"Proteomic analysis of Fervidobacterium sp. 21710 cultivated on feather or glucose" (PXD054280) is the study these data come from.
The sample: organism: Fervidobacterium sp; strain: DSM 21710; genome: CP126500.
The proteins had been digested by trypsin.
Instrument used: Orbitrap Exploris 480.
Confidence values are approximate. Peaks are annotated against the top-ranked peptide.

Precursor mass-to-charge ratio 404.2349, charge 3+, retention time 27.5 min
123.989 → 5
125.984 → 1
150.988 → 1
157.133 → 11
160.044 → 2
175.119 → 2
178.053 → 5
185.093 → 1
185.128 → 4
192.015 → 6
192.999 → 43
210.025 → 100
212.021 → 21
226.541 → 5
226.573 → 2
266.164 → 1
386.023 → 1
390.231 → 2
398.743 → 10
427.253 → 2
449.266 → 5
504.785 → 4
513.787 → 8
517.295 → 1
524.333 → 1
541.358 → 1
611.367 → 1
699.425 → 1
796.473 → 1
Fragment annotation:
157.13 → a(2)
175.12 → y(1)
185.13 → b(2)
390.23 → y(7)-NH3++
398.74 → y(7)++
449.27 → y(8)++
504.79 → y(9)-H2O++
513.79 → y(9)++
524.33 → y(4)-NH3
541.36 → y(4)
611.37 → y(5)-NH3
699.43 → y(6)
796.47 → y(7)
Interpretation: ALETPASPIRR
Conf.: very strong, 99%
Theoretical neutral mass: 1209.6830 Da | Bond coverage: 6 of 10 | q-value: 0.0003 | Measured neutral mass: 1209.683 Da